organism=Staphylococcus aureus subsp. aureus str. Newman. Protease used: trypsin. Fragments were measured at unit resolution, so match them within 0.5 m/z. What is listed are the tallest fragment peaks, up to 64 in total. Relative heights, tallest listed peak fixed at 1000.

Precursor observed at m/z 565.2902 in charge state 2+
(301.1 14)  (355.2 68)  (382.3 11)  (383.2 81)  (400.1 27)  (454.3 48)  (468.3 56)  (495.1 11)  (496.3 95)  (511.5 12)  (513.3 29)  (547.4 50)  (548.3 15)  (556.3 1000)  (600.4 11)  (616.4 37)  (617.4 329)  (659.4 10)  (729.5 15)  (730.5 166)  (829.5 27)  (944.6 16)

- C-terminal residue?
  K, lysine.

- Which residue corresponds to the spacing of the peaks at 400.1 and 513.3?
  Peak-to-peak difference 113.2; matches leucine or isoleucine (L/I), residue mass 113.1.

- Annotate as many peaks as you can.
  301.1 → b(3)
382.3 → b(4)-H2O
383.2 → b(4)-NH3
400.1 → b(4)
454.3 → y(4)
496.3 → b(5)-NH3
513.3 → b(5)
556.3 → precursor-H2O^2+
617.4 → y(5)
659.4 → b(6)-NH3
730.5 → y(6)
829.5 → y(7)

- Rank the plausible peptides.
  QGDVIYNNAK(+8) 99%

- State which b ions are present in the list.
  b3, b4 and b5.

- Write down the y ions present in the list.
  y4, y5, y6 and y7.